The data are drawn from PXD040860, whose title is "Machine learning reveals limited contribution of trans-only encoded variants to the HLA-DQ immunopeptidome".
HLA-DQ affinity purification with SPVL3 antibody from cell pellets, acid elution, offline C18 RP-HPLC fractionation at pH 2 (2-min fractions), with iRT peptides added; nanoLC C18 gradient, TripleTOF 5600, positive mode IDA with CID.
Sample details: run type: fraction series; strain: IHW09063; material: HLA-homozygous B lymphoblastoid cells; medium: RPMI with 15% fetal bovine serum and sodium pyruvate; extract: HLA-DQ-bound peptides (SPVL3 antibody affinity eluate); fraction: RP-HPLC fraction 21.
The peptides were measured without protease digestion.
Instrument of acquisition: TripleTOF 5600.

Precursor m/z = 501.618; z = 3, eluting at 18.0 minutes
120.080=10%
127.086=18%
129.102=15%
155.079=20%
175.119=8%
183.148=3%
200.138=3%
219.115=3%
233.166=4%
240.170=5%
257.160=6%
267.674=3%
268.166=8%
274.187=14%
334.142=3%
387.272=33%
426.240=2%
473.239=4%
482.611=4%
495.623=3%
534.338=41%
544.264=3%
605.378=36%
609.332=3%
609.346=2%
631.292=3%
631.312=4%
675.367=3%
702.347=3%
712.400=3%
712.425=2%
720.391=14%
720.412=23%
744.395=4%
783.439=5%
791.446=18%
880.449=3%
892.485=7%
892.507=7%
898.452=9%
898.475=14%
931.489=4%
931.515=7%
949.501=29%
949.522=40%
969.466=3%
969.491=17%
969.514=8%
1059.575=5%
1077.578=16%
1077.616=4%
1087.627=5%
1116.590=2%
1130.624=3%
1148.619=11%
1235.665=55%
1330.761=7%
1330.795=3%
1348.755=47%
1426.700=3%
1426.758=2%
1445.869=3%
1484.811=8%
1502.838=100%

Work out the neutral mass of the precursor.
1501.832 Da, the result of (m/z minus 1.00728) times 3.

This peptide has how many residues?
The peptide has 15 residues.

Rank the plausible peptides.
GPLSAKGTADAFIVR
Match confidence: near certain

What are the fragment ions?
p at 1502.838; y12 at 1235.665; y13 at 1348.755; y4 at 534.338; y5 at 605.378; y3 at 387.272; y9 at 949.501; y6 at 720.412; b2 at 155.079; y7 at 791.446; a2 at 127.086; b11 at 969.491; y2 at 274.187; y11 at 1148.619; immonium F at 120.080; b10 at 898.452; b3 at 268.166; y1 at 175.119; y13-H2O at 1330.761; y8 at 892.485; y2-NH3 at 257.160; b9 at 783.439; a3 at 240.170; y10-H2O at 1059.575; y14(3+) at 482.611; y10 at 1077.616; y9-H2O at 931.489; int AK at 200.138; b10-H2O at 880.449; int AF at 219.115; y11-H2O at 1130.624; p-H2O(3+) at 495.623; y4(2+) at 267.674; b8 at 712.400; int DAF at 334.142; y12-H2O(2+) at 609.332; b5 at 426.240; b12 at 1116.590